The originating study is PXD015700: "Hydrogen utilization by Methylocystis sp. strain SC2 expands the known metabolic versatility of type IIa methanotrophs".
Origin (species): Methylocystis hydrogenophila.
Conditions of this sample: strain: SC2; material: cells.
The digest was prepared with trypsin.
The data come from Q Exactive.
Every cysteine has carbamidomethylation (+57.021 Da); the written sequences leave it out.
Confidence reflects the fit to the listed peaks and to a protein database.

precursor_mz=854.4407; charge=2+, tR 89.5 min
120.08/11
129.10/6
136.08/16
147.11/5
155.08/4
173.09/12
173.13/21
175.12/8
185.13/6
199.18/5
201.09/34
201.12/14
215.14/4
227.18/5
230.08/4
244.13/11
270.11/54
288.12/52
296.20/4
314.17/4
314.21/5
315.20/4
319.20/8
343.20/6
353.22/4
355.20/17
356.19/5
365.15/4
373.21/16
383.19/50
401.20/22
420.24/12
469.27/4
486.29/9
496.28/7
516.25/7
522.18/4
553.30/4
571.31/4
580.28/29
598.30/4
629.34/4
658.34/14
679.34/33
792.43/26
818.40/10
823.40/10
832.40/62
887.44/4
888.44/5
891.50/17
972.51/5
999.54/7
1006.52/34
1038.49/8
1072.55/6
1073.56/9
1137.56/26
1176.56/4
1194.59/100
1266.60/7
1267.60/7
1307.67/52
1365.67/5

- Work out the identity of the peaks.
  147.11,y1 +K
319.20,y3 +TA
420.24,y4 +T
580.28,y5 +C
679.34,y6 +V
792.43,y7 +I
891.50,y8 +V
1006.52,y9 +D
1137.56,y10 +M
1194.59,y11 +G
1307.67,y12 +L
201.09,b2 +AE
288.12,b3 +S
401.20,b4 +I
571.31,b6 +LG
129.10,y1-H2O
201.12,y2-NH3
270.11,b3-H2O
383.19,b4-H2O
496.28,b5-H2O
553.30,b6-H2O
173.09,a2
373.21,a4
199.18,int. IL-CO
227.18,int. IL
296.20,int. SIL-H2O
314.21,int. SIL

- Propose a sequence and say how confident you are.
  AESILGMDVIVCTTAK
Match confidence: good

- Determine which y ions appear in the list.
  y1, y3, y4, y5, y6, y7, y8, y9, y10, y11 and y12.

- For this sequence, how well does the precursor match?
  Referenced to the computed m/z of 854.4364, the error is +5.0 ppm.